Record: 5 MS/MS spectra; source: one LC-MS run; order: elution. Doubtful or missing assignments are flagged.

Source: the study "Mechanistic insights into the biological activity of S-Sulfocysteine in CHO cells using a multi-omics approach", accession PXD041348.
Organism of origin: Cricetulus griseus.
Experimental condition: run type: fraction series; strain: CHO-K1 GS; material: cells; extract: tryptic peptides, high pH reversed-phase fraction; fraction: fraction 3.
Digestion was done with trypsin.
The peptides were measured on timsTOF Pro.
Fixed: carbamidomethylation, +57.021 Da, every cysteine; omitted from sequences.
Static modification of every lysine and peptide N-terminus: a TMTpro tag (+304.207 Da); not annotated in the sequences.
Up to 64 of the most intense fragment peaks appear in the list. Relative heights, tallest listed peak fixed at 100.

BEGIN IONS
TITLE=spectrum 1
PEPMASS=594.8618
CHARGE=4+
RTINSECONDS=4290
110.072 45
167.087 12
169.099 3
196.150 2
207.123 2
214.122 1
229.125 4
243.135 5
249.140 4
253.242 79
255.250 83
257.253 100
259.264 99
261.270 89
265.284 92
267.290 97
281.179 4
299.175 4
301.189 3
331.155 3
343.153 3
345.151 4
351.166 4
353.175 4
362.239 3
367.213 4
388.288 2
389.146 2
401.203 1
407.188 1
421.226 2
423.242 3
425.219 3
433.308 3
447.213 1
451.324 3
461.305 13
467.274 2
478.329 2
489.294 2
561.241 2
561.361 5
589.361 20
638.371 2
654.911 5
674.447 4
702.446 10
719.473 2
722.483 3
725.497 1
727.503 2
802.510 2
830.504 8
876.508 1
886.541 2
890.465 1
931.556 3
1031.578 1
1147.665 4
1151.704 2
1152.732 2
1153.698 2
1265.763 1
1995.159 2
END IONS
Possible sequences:
1. GVQLQTHPNVDKK (confidence 90%)
Chemical formula: C87[13C]21H181N23[15N]6O29; Monoisotopic mass: 2375.4107 Da; Share of listed intensity explained: 14%; Backbone bonds with an ion: 8 of 12; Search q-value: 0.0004; Residues whose order the peaks leave open: P8-K12
Ions assigned: imm H at 110.072, b1+ at 362.239, a2+ at 433.308, y1+ at 451.324, b2+ at 461.305, a3+ at 561.361, b3+ at 589.361, y6++ at 654.911, b4+ at 702.446, a5+ at 802.510, b5+ at 830.504, b6+ at 931.556, b8-H2O+ at 1147.665

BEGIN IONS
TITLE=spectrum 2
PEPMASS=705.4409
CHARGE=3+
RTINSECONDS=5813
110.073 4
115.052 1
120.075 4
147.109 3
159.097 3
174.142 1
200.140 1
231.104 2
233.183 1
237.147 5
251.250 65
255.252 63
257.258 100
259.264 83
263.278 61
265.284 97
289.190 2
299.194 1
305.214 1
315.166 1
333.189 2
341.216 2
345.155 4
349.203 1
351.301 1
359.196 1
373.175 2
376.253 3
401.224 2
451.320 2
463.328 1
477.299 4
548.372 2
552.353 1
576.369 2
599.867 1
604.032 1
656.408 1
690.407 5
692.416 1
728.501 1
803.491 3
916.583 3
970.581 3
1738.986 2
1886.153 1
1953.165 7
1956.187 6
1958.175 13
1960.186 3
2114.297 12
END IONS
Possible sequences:
1. ATVNLLGEEKK (confidence 90%)
Chemical formula: C76[13C]21H167N17[15N]6O27; Monoisotopic mass: 2113.2928 Da; Share of listed intensity explained: 6%; Backbone bonds with an ion: 7 of 10; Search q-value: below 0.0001; Residues whose order the peaks leave open: G7-K10
Ions assigned: whole tag at 305.214, b1+ at 376.253, y1+ at 451.320, b2+ at 477.299, a3+ at 548.372, b3+ at 576.369, y5++ at 599.867, y6++ at 656.408, b4+ at 690.407, b5+ at 803.491, b6+ at 916.583, parent+ at 2114.297

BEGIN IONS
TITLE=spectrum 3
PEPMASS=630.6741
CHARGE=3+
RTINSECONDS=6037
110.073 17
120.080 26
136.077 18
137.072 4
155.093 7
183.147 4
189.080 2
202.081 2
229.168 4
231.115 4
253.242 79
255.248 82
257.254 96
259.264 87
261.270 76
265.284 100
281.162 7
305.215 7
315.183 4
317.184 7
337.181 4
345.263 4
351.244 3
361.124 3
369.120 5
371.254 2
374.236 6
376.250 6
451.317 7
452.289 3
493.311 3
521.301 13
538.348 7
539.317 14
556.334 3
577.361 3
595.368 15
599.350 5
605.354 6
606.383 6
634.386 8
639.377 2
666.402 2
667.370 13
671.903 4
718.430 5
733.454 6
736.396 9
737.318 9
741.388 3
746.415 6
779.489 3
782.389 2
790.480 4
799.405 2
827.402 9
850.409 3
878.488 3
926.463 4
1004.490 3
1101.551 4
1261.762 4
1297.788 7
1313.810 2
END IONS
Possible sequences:
1. VNSLAPGPISGTEGMR (confidence 70%)
2. FFFHEPQDSK (confidence 5%)
Ions assigned under the best match: whole tag at 305.215, a3+ at 577.361, b3+ at 605.354, b4+ at 718.430, y7+ at 737.318, y8+ at 850.409, y10+ at 1004.490, y11+ at 1101.551

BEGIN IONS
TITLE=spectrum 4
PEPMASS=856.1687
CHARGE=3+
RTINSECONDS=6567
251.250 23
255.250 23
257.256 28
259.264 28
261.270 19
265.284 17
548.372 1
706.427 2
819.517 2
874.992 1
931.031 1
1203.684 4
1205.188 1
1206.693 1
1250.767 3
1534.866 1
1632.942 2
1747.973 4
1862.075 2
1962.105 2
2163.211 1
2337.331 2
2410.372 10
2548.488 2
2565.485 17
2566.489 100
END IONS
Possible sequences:
1. VEGDLKGPEVDITGPK (confidence 90%)
Chemical formula: C96[13C]21H195N21[15N]6O35; Monoisotopic mass: 2565.4836 Da; Share of listed intensity explained: 39%; Backbone bonds with an ion: 7 of 15; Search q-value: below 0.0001; Residues whose order the peaks leave open: E2-K6, G7-V10, P15-K16
Ions assigned: y2+ at 548.372, y5+ at 819.517, b12++ at 931.031, b6+ at 1250.767, b10+ at 1632.942, b11+ at 1747.973, b13+ at 1962.105, y15+ at 2163.211, parent+ at 2566.489

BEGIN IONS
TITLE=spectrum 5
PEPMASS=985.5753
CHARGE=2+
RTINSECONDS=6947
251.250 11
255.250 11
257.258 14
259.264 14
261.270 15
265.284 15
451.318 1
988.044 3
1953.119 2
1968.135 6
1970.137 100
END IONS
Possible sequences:
1. GSQLLSSGSDGLLK (confidence 60%)
Ions assigned: y1+ at 451.318, parent+ at 1970.137